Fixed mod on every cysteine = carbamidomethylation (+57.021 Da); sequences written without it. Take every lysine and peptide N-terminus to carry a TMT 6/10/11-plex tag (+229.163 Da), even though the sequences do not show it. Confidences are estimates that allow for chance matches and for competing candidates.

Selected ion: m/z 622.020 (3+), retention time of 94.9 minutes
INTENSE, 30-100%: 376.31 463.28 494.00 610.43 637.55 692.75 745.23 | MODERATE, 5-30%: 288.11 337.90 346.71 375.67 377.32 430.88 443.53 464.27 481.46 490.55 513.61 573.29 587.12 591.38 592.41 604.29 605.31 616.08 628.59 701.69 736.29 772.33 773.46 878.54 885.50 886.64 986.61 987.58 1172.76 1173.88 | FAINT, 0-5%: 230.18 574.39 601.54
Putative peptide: VDQSLLTGETQSK [firm, 99%]
PTMs: only the fixed ones | Elemental formula: C74[13C]8H140N18[15N]2O28 | Calculated mass: 1863.0355 Da | Share of listed intensity explained: 68% | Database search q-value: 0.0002 | Protein: Ion-transporting P-type ATPase (PAPYR_1106, A0ABQ8UTK7) | Location: 179-191 | Protein's organism: Paratrimastix pyriformis | Order taken from the database: V1-L5, G8-E9
Explained peaks: 346.71 -> y4++, 376.31 -> y1, 377.32 -> y1 iso1, 430.88 -> y6-H2O++, 443.53 -> b6++, 463.28 -> y2, 464.27 -> y2 iso1, 481.46 -> y7-H2O++, 490.55 -> y7++, 494.00 -> b7++, 573.29 -> y3-H2O, 587.12 -> b9++, 591.38 -> y3, 592.41 -> y3 iso1, 616.08 -> p-H2O+++, 628.59 -> b10-H2O++, 637.55 -> b10++, 701.69 -> b11++, 745.23 -> b12++, 772.33 -> b5, 773.46 -> b5 iso1, 878.54 -> y6, 885.50 -> b6, 986.61 -> b7, 1172.76 -> b9, 1173.88 -> b9 iso1

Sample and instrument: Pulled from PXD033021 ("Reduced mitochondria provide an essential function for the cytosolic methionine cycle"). The sample was obtained from Paratrimastix pyriformis. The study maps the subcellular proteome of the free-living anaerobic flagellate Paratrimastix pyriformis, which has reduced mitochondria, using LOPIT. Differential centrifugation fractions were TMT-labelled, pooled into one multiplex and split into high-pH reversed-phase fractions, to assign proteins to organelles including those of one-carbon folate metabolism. Experimental condition: material: cells; tmt channels: differential centrifugation subcellular fractions (LOPIT). Proteins were digested with trypsin. Precursors were fragmented using CID; instrument: Orbitrap Fusion. MS2 resolution: low (0.5 m/z tolerance).